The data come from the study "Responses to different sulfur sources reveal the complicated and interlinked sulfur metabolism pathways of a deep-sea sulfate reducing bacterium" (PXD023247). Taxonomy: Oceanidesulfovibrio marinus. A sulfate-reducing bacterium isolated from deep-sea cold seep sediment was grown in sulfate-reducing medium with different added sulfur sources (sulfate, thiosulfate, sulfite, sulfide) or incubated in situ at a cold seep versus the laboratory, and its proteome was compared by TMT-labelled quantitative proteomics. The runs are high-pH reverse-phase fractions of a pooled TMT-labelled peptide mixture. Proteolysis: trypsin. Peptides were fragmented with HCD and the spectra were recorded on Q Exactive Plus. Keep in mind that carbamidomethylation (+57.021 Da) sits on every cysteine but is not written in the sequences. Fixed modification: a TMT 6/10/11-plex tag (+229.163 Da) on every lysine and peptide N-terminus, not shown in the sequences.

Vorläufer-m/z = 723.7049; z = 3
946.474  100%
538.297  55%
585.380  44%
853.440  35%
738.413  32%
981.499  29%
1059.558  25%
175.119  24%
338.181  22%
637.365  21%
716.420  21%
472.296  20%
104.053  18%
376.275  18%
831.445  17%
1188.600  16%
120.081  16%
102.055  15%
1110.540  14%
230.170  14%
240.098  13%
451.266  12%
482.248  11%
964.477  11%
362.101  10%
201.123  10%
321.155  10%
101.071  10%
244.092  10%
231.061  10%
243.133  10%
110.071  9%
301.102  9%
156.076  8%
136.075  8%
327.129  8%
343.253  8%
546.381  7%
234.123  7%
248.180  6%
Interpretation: LEIMDDLEQDTVSIYR - 99%
Calculated monoisotopic mass: 2168.0874 Da
Mass error: +2.5 ppm
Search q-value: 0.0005
From protein: Threonine--tRNA ligase (thrS, A0ABX6NJM7)
Location: 157-172
Matched peaks:
946.474  100% b6
538.297  55% y4
585.380  44% b3
853.440  35% y7
738.413  32% y6
981.499  29% y8
1059.558  25% b7
175.119  24% y1
338.181  22% y2
637.365  21% y5
716.420  21% b4
472.296  20% b2
104.053  18% immonium M
376.275  18% n/a
831.445  17% b5
1188.600  16% b8
120.081  16% n/a
102.055  15% immonium E
1110.540  14% y9
230.170  14% cleaved tag
240.098  13% n/a
451.266  12% y3
482.248  11% y8-H2O++
964.477  11% y8-NH3
362.101  10% internal MDD
201.123  10% internal TV
321.155  10% y2-NH3
101.071  10% immonium Q
244.092  10% internal QD
231.061  10% internal DD
243.133  10% internal EI
110.071  9% n/a
301.102  9% n/a
156.076  8% n/a
136.075  8% immonium Y
327.129  8% n/a
343.253  8% b1
546.381  7% n/a
234.123  7% n/a
248.180  6% n/a